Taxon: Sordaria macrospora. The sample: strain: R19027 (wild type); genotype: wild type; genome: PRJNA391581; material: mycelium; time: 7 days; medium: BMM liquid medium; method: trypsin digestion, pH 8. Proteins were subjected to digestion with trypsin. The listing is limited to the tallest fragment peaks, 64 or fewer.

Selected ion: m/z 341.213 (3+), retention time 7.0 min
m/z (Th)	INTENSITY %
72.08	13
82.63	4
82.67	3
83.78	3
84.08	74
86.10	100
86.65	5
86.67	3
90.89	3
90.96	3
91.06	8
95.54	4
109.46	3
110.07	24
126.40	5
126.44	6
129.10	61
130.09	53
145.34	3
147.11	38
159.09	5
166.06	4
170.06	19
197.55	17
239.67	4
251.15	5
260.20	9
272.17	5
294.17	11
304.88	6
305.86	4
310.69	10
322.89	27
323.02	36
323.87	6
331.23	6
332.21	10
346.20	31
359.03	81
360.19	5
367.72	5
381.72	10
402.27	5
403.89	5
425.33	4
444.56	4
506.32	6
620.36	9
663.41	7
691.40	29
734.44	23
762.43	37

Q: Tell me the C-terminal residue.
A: K = lysine.

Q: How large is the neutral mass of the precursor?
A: Neutral mass: 1020.617 Da; formula: (m/z − 1.00728) × 3.

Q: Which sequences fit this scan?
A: HRLVNAALK
Confidence: almost certain, 99%

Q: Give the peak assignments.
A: 147.11: y(1), 260.20: y(2), 331.23: y(3), 402.27: y(4), 294.17: b(2), 506.32: b(4), 620.36: b(5), 310.69: b(5)++, 691.40: b(6), 346.20: b(6)++, 762.43: b(7), 381.72: b(7)++, 129.10: y(1)-H2O, 130.09: y(1)-NH3, 663.41: a(6), 734.44: a(7), 72.08: imm V, 84.08: imm K-NH3, 86.10: imm L/I, 110.07: imm H

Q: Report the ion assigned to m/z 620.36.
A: m/z 620.36 is labelled b(5), which refers to the first 5 residues (HRLVN), charge 1+.

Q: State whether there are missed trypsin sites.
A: Yes; the enzyme missed 1, after R2.